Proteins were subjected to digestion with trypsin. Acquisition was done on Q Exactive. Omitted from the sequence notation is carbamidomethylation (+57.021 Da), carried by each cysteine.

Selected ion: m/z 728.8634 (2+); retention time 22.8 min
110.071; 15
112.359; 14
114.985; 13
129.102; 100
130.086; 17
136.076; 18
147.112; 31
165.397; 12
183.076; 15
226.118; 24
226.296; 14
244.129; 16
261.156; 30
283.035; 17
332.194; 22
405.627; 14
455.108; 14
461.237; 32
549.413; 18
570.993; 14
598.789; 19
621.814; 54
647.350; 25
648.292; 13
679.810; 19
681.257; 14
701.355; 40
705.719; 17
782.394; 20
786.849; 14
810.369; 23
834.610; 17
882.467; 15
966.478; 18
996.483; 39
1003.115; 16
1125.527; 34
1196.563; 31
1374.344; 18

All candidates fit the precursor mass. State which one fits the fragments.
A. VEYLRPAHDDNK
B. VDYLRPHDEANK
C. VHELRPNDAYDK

Candidate B. Matched b and y ions: 4 for A, 12 for B and 1 for C.

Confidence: 99%
Assignments: 129.102 = y1-H2O; 621.814 = y10²⁺; 996.483 = b8; 1125.527 = b9; 461.237 = y4; 1196.563 = b10; 147.112 = y1; 261.156 = y2; 647.350 = b5; 810.369 = y7; 332.194 = y3; 598.789 = b10²⁺; 136.076 = immonium Y; 966.478 = y8; 130.086 = y1-NH3; 244.129 = y2-NH3; 110.071 = immonium H